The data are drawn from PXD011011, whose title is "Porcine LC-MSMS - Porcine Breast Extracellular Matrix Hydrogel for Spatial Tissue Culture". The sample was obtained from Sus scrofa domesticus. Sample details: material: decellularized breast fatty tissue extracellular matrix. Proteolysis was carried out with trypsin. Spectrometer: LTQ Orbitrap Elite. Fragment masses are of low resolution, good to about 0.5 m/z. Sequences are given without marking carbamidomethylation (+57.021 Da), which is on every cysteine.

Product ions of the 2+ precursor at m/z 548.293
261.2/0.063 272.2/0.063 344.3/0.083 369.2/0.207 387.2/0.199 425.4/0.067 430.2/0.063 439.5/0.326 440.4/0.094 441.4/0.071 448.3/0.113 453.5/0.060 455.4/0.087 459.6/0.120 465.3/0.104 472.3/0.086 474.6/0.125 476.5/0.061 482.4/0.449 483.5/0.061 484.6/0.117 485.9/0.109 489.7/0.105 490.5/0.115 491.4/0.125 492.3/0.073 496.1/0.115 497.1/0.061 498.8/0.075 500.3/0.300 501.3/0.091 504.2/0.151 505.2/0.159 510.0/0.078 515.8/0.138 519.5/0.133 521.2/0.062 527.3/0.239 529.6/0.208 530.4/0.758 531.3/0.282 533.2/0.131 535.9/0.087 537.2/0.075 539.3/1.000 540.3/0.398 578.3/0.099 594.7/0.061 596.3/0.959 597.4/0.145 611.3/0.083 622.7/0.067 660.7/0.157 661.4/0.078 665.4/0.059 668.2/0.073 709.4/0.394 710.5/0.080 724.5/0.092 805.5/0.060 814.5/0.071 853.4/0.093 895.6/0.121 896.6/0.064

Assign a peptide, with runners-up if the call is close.
ISSVLGGGSYR
Posterior probability: 99%

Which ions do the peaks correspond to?
596.3 is y6+; 482.4 is y4+; 709.4 is y7+; 500.3 is b5+; 369.2 is b4-H2O+; 387.2 is b4+; 597.4 is y6+ isotope; 895.6 is y9+; 448.3 is y9++; 578.3 is y6-H2O+; 501.3 is b5+ isotope; 710.5 is y7+ isotope; 896.6 is y9+ isotope; 521.2 is y5-H2O+; 483.5 is y4+ isotope

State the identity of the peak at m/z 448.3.
Peak m/z 448.3 -> y9++: the last 9 residues (SVLGGGSYR), charge 2+.